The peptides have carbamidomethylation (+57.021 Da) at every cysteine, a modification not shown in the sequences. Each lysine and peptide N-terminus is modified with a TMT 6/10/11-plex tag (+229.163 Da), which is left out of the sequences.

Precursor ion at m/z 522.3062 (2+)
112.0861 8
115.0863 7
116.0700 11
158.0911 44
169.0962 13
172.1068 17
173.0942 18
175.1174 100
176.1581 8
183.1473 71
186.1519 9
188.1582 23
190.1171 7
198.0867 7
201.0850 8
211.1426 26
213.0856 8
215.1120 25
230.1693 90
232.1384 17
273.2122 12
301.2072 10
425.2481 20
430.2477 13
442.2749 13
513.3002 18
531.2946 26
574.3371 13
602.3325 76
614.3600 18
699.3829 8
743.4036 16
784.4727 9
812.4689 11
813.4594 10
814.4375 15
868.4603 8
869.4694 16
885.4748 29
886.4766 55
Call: AETAPLGR [high]
Modified residues: only the fixed ones
Chemical formula: C42[13C]4H79N12[15N]O14
Calculated mass: 1042.5974 Da
Precursor error: +0.4 ppm
Share of listed intensity explained: 72%
Annotated peaks:
112.0861	imm. R-NH3
158.0911	y1-NH3
169.0962	internal-AP
175.1174	y1
183.1473	internal-PL-CO
211.1426	internal-PL
215.1120	y2-NH3
230.1693	intact tag
232.1384	y2
273.2122	a1
301.2072	b1
425.2481	y4-NH3
430.2477	b2
442.2749	y4
513.3002	prec-H2O²⁺
531.2946	b3
574.3371	a4
602.3325	b4
614.3600	y6
699.3829	b5
743.4036	y7
784.4727	a6
812.4689	b6

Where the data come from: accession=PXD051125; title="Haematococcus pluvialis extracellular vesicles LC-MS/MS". Digestion protease: trypsin.